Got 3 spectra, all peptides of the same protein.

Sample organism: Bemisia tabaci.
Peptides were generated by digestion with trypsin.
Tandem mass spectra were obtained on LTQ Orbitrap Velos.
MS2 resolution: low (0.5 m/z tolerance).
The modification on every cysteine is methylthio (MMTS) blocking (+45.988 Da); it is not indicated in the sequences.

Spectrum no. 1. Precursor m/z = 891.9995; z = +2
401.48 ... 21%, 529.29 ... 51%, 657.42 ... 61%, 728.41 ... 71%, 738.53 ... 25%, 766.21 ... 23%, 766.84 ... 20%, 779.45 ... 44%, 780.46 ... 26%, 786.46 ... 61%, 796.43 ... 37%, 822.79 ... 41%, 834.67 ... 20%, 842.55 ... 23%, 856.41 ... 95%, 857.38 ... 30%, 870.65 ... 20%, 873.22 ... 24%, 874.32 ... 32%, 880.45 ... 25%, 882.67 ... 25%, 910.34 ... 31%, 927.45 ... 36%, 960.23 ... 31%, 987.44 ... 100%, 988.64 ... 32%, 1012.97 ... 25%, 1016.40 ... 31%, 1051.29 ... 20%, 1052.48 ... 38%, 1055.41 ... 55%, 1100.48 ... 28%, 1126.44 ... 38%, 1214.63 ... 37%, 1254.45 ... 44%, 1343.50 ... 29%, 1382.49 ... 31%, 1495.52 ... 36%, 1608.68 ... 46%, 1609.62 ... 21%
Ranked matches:
1. ALLAAENLMQAQQILR | 99%
Interpreted peaks: 401.48 [y3], 529.29 [y4], 657.42 [y5], 728.41 [y6], 796.43 [b8], 856.41 [y7], 857.38 [y7 13C], 882.67 [precursor-18^2], 927.45 [b9], 987.44 [y8], 1055.41 [b10], 1100.48 [y9], 1126.44 [b11], 1214.63 [y10], 1254.45 [b12], 1343.50 [y11], 1382.49 [b13], 1495.52 [b14], 1608.68 [b15], 1609.62 [b15 13C]

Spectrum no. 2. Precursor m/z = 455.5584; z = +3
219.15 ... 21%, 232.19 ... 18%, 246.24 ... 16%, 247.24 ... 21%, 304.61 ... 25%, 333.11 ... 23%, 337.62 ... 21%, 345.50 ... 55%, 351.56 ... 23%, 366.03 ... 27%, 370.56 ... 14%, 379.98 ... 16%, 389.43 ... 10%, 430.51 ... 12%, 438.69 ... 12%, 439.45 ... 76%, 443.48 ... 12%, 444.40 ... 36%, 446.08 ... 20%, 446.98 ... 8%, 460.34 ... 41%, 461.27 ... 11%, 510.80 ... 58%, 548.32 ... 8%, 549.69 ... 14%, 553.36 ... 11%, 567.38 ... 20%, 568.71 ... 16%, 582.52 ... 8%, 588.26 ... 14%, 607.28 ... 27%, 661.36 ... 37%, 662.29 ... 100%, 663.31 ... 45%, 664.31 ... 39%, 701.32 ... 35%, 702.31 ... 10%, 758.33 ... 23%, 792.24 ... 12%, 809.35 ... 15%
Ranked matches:
1. GTHYEIGFDIGR | 99%
Interpreted peaks: 232.19 [y2], 389.43 [y7^2], 444.40 [b8-18^2], 460.34 [y4], 461.27 [y4 13C], 510.80 [b9^2], 567.38 [b10^2], 588.26 [b5], 607.28 [y5], 701.32 [b6], 702.31 [b6 13C], 758.33 [b7]

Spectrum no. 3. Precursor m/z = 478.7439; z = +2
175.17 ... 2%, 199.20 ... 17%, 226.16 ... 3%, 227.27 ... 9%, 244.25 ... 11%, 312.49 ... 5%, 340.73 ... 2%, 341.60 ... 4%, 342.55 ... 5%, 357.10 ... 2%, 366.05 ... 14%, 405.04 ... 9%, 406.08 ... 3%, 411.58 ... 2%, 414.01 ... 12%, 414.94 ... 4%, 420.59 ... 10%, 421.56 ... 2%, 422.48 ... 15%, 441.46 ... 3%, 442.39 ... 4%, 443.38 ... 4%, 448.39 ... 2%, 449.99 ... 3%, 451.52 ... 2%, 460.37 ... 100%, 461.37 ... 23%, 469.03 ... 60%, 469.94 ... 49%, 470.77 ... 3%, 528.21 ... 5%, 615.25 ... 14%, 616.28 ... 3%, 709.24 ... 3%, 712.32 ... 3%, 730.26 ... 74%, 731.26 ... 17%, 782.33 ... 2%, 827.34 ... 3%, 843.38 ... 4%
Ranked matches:
1. IIDSSEHR | 99%
Interpreted peaks: 175.17 [y1], 199.20 [a2], 227.27 [b2], 366.05 [y6^2], 422.48 [y7^2], 528.21 [y4], 615.25 [y5], 616.28 [y5 13C], 712.32 [y6-18], 730.26 [y6], 731.26 [y6 13C], 782.33 [b7], 843.38 [y7]

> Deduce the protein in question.
Peptidase C45 hydrolase domain-containing protein (BEMITA_LOCUS4792, A0A9P0A8Y0).

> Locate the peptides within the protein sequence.
GTHYEIGFDIGR (23-34), ALLAAENLMQAQQILR (225-240), IIDSSEHR (312-319).

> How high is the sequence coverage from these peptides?
9%, that is 36 of 392 residues.